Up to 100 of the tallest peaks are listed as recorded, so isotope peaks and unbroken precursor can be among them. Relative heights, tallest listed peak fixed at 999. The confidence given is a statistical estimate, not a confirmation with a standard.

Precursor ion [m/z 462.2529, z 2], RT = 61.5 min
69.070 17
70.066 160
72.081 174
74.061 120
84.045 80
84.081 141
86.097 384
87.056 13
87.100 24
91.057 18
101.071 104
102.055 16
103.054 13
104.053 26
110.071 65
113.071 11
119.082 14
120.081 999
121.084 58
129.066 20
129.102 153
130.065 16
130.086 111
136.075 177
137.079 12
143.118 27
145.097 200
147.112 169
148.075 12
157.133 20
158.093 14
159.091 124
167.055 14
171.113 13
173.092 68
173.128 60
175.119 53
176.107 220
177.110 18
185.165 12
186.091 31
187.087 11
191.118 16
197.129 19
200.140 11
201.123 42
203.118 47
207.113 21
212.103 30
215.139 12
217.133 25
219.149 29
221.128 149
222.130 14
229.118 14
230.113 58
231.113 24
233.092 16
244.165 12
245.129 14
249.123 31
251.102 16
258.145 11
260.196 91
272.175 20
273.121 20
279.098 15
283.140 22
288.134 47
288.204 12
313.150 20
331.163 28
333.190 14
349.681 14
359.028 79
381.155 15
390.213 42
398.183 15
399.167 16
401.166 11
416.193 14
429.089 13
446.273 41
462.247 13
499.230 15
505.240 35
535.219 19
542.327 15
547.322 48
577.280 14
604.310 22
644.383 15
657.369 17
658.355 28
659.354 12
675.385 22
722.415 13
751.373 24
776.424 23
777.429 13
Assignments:
m/z 120.081: imm(F)
m/z 86.097: imm(L/I)
m/z 147.112: y1
m/z 129.102: y1-18
m/z 221.128: a2
m/z 84.081: imm(K-17)
m/z 159.091: imm(W)
m/z 74.061: imm(T)
m/z 130.086: y1-17
m/z 101.071: imm(Q)
m/z 260.196: y2
m/z 84.045: imm(Q-17)
m/z 230.113: int. TQ
m/z 121.084: imm(F) iso1
m/z 547.322: y4
m/z 288.134: int. TW
m/z 446.273: y3
m/z 249.123: b2
m/z 212.103: int. TQ-18
m/z 658.355: y5-17
m/z 331.163: int. TQT
m/z 87.100: imm(L/I) iso1
m/z 776.424: y6
m/z 675.385: y5
m/z 313.150: int. TQT-18
m/z 657.369: y5-18
m/z 398.183: int. QTW-18
m/z 416.193: int. QTW
m/z 222.130: a2 iso1
m/z 777.429: y6 iso1
m/z 659.354: y5-17 iso1
Proposed peptide: FTQTWLK
ID confidence: high, 99%
Modified residues: none
Molecular formula: C45H66N10O11
Mass error: -0.0 ppm
Explained intensity: 58%
Precursor neutral mass: 922.491 Da
Order not fixed by the main ion series: none

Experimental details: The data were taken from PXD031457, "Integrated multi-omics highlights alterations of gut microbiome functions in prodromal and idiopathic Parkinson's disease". Experimental condition: organism: human gut metagenome; material: feces. For digestion, trypsin was used. Spectrometer: Q Exactive HF.